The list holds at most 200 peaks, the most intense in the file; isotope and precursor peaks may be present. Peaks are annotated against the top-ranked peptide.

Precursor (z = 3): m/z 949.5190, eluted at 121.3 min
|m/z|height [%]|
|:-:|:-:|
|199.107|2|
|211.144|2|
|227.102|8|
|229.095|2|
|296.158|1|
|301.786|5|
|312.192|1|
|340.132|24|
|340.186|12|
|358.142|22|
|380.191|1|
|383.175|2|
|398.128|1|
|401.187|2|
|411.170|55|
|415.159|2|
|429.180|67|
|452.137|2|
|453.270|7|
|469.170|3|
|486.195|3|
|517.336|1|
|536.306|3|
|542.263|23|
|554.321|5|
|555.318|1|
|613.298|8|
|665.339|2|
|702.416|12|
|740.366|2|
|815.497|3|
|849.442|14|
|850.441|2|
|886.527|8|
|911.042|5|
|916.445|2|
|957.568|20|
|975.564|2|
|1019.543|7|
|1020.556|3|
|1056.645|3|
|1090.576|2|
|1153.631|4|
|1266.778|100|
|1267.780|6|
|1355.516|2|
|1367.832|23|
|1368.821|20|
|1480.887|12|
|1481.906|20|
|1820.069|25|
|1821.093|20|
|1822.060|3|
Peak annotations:
517.34,y4
702.42,y6 +GQ
815.50,y7 +I
886.53,y8 +A
957.57,y9 +A
1056.65,y10 +V
1266.78,y12 +PL
1367.83,y13 +T
1480.89,y14 +L
1820.07,y17 +PEI
358.14,b3 +C[Pyro-carbamidomethyl]LT
429.18,b4 +A
542.26,b5 +L
613.30,b6 +A
340.13,b3-18
411.17,b4-18
401.19,a4
199.11,internal-TP
211.14,internal-PL
227.10,internal-EP
229.10,internal-NN
312.19,internal-LTP
340.19,internal-PEI
415.16,internal-NNGE
453.27,internal-PEIL
554.32,internal-PEILT
1267.78,y12 13C
What it could be:
1. C[Pyro-carbamidomethyl]LTALANNGEPEILTPLVAAIGQEIKK - 0.70

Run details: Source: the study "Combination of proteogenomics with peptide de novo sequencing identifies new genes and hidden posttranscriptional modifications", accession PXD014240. This one is from Sordaria macrospora. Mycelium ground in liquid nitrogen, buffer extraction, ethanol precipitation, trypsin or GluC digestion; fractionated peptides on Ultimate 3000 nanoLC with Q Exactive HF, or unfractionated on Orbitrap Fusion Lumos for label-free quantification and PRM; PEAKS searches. Sample conditions: strain: R19027 (wild type); genotype: wild type; genome: PRJNA391581; material: mycelium; time: 7 days; medium: BMM liquid medium; method: trypsin digestion, pH 8. The digestion used trypsin.